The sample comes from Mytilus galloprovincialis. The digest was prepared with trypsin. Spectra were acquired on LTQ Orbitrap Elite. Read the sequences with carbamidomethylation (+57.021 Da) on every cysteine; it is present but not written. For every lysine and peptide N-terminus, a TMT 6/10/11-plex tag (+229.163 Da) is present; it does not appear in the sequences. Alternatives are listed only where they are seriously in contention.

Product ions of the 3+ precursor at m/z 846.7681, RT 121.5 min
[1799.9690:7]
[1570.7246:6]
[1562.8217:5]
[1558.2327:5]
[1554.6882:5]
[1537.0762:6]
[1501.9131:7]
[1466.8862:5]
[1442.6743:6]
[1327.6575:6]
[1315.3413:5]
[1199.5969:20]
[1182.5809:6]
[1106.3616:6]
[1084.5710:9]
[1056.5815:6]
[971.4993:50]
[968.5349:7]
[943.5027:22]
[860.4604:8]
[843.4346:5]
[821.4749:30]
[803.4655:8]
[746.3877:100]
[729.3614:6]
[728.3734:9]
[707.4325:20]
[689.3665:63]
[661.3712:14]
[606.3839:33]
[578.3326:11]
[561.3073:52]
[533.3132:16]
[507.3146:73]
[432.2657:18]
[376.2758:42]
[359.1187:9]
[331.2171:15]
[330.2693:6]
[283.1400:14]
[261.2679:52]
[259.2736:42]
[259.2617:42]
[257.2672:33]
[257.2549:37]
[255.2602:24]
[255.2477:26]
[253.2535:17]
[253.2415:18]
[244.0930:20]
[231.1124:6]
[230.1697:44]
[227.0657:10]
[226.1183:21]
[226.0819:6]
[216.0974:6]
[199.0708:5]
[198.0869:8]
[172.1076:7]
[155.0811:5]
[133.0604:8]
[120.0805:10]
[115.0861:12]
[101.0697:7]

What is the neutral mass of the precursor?
Applying (m/z − 1.00728) × 3 yields 2537.282 Da.

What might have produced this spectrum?
TTEQGPQIDQDQFNTVMK
Assignment confidence: confident
Runners-up: none found

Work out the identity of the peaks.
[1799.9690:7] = unassigned
[1570.7246:6] = unassigned
[1562.8217:5] = unassigned
[1558.2327:5] = unassigned
[1554.6882:5] = unassigned
[1537.0762:6] = unassigned
[1501.9131:7] = unassigned
[1466.8862:5] = unassigned
[1442.6743:6] = b11+
[1327.6575:6] = b10+
[1315.3413:5] = unassigned
[1199.5969:20] = b9+
[1182.5809:6] = b9-NH3+
[1106.3616:6] = unassigned
[1084.5710:9] = b8+
[1056.5815:6] = a8+
[971.4993:50] = b7+
[968.5349:7] = y6+
[943.5027:22] = a7+
[860.4604:8] = unassigned
[843.4346:5] = b6+
[821.4749:30] = y5+
[803.4655:8] = y5-H2O+
[746.3877:100] = b5+
[729.3614:6] = b5-NH3+
[728.3734:9] = b5-H2O+
[707.4325:20] = y4+
[689.3665:63] = b4+
[661.3712:14] = a4+
[606.3839:33] = y3+
[578.3326:11] = unassigned
[561.3073:52] = b3+
[533.3132:16] = a3+
[507.3146:73] = y2+
[432.2657:18] = b2+
[376.2758:42] = y1+
[359.1187:9] = internal-DQD
[331.2171:15] = b1+
[330.2693:6] = unassigned
[283.1400:14] = internal-QGP
[261.2679:52] = unassigned
[259.2736:42] = unassigned
[259.2617:42] = unassigned
[257.2672:33] = unassigned
[257.2549:37] = unassigned
[255.2602:24] = unassigned
[255.2477:26] = unassigned
[253.2535:17] = unassigned
[253.2415:18] = unassigned
[244.0930:20] = internal-DQ
[231.1124:6] = unassigned
[230.1697:44] = whole tag
[227.0657:10] = unassigned
[226.1183:21] = internal-PQ
[226.0819:6] = unassigned
[216.0974:6] = internal-NT
[199.0708:5] = unassigned
[198.0869:8] = internal-NT-H2O
[172.1076:7] = unassigned
[155.0811:5] = internal-GP
[133.0604:8] = unassigned
[120.0805:10] = Imm-F
[115.0861:12] = unassigned
[101.0697:7] = Imm-Q